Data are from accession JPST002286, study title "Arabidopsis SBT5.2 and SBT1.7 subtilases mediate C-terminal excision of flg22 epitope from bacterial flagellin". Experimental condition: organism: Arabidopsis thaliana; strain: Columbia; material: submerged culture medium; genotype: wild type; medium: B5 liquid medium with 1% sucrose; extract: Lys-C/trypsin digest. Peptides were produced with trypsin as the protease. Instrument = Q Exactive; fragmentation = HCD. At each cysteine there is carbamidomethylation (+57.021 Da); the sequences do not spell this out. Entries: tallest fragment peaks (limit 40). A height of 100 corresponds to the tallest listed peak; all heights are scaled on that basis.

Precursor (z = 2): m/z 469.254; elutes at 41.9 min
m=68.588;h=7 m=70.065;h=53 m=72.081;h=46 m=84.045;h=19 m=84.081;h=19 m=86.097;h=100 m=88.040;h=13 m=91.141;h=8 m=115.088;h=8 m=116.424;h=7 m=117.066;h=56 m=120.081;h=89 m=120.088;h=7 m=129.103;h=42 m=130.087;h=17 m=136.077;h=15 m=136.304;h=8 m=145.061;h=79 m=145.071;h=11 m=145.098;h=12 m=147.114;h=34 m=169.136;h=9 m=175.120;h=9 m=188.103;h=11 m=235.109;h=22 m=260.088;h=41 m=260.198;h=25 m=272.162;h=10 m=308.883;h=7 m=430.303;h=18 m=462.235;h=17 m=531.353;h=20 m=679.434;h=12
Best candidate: SGDFTGLLK
Conf.: confident, 99%
Also possible: none found
PTMs: none
Calculated mass: 936.4916 Da
Neutral mass: 936.493 Da
Order not shown by the fragments: S1-G2, G6-L7
Fragment ions: 86.10 Imm-L/I | 120.08 Imm-F | 145.06 b2 | 117.07 a2 | 129.10 y1-H2O | 260.09 b3 | 147.11 y1 | 260.20 y2 | 531.35 y5 | 84.08 Imm-K-NH3 | 430.30 y4 | 130.09 y1-NH3 | 88.04 Imm-D | 272.16 internal TGL